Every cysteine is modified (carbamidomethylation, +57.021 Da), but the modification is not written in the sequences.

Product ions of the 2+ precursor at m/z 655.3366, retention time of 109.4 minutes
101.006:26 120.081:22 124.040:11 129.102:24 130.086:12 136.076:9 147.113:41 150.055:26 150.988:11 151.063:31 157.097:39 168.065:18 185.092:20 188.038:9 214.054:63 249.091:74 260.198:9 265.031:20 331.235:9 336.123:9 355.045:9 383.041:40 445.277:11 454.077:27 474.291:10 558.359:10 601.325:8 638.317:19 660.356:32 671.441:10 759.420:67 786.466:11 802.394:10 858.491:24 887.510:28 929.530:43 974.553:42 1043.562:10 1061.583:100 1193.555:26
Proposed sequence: TM[+15.9949]SSTDLLNALK
How sure: secure, 99%
Alternatives: n/a
Precursor error: -0.7 ppm; Intensity explained: 41%; Cleavages seen: 10 of 11; Precursor neutral mass: 1308.659 Da; Residues the ladder does not order: T1-M2
Peaks accounted for:
101.006 26 n/a
120.081 22 n/a
124.040 11 n/a
129.102 24 y_1-H2O
130.086 12 y_1-NH3
136.076 9 n/a
147.113 41 y_1
150.055 26 n/a
150.988 11 n/a
151.063 31 n/a
157.097 39 n/a
168.065 18 n/a
185.092 20 b_2-CH4SO
188.038 9 n/a
214.054 63 n/a
249.091 74 b_2
260.198 9 y_2
265.031 20 n/a
331.235 9 y_3
336.123 9 b_3
355.045 9 n/a
383.041 40 n/a
445.277 11 y_4
454.077 27 n/a
474.291 10 n/a
558.359 10 y_5
601.325 8 n/a
638.317 19 n/a
660.356 32 n/a
671.441 10 y_6
759.420 67 n/a
786.466 11 y_7
802.394 10 n/a
858.491 24 n/a
887.510 28 y_8
929.530 43 n/a
974.553 42 y_9
1043.562 10 y_10-H2O
1061.583 100 y_10
1193.555 26 n/a

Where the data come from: Organism of origin: Homo sapiens. Sample details: method: Q Exactive, LC-MS/MS. Dissociation method: HCD.